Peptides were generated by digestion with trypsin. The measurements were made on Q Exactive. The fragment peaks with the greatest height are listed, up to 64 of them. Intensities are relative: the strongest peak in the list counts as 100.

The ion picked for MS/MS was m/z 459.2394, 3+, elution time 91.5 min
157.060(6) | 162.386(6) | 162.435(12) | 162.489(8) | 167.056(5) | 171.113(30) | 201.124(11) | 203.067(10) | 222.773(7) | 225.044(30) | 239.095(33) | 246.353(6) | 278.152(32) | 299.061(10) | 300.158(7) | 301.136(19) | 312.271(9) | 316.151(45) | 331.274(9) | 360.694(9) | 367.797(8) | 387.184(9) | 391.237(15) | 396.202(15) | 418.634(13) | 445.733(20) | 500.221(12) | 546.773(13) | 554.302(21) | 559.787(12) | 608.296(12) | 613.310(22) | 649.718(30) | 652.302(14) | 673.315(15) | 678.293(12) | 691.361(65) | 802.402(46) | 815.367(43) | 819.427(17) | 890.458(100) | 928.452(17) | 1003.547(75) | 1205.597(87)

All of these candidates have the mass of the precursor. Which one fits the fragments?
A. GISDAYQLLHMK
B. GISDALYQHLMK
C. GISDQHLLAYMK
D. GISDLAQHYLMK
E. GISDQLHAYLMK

Pick D, GISDLAQHYLMK. The b and y ion matches total 5 for A, 7 for B, 5 for C, 11 for D and 7 for E.

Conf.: 0.99
Explained peaks: 278.15: y2 | 391.24: y3 | 554.30: y4 | 691.36: y5 | 819.43: y6 | 890.46: y7 | 445.73: y7++ | 1003.55: y8 | 559.79: y9++ | 1205.60: y10 | 171.11: b2 | 802.40: y6-NH3 | 201.12: int. IS | 203.07: int. SD | 300.16: int. DLA | 316.15: int. ISD